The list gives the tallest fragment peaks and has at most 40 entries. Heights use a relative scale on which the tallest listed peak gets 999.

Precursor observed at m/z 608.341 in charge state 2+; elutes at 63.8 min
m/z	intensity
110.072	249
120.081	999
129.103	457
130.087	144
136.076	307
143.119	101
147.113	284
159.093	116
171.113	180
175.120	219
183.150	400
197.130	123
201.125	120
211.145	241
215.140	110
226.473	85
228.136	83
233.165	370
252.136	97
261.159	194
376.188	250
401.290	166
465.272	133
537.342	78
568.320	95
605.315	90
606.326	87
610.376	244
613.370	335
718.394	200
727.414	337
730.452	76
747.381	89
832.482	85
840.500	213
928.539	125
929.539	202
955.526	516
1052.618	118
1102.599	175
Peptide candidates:
- IFDINPDILR (prob. 99%)
Mods: none | Calculated mass: 1214.6659 Da | Explained intensity: 45% | Bonds covered: 7 of 9 | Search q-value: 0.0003 | Observed mass: 1214.667 Da
Matched peaks:
120.081 → imm(F)
175.120 → y1
228.136 → IN internal
233.165 → a2
261.159 → b2
376.188 → b3
401.290 → y3
613.370 → y5
727.414 → y6
840.500 → y7
955.526 → y8
1102.599 → y9

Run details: Protein digestion was performed with trypsin. Acquired with HCD fragmentation.